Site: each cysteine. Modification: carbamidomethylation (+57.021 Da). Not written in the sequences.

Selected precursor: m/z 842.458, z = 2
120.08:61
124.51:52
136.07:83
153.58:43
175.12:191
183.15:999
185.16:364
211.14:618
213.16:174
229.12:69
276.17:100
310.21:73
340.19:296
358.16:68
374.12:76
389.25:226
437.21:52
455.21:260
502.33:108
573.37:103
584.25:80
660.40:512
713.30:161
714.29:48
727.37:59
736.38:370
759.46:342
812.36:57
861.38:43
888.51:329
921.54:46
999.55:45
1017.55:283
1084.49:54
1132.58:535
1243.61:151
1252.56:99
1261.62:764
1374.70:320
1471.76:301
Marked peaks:
175.12: y1 +R
276.17: y2 +T
389.25: y3 +I
502.33: y4 +I
573.37: y5 +A
660.40: y6 +S
759.46: y7 +V
888.51: y8 +E
1017.55: y9 +E
1132.58: y10 +D
1261.62: y11 +E
1374.70: y12 +L
1471.76: y13 +P
736.38: y13++
213.16: b2 +VL
310.21: b3 +P
999.55: y9-H2O
1243.61: y11-H2O
727.37: y13-H2O++
185.16: a2
183.15: int. LP-CO
211.14: int. LP
229.12: int. EV
340.19: int. PLE
358.16: int. LED
374.12: int. EDE
455.21: int. PLED
584.25: int. PLEDE
713.30: int. PLEDEE
Leading candidate: VLPLEDEEVSAIITR
Match probability: 0.99
Lower-ranked matches: -
Formula: C74H126N18O26
Calculated monoisotopic mass: 1682.9091 Da
Bond coverage: 13 of 14
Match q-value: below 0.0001
Protein match: Dihydrolipoyl dehydrogenase (lpd, A0A0K2GBB3)
Location: 209-223
Taxon: Nitrospira moscoviensis
Observed mass: 1682.901 Da

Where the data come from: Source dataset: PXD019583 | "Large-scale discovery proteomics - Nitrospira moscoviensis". Sample source (organism): Nitrospira moscoviensis. Sample conditions: run type: fraction series; strain: M-1; genome: NZ_CP011801.1; material: cells; medium: NOB mineral salts medium with nitrite; setting: membrane bioreactor, steady state; extract: soluble protein fraction, high pH reversed-phase fractionated; fraction: high pH fraction 8. Protein cleavage by trypsin. For these measurements the instrument was Q Exactive.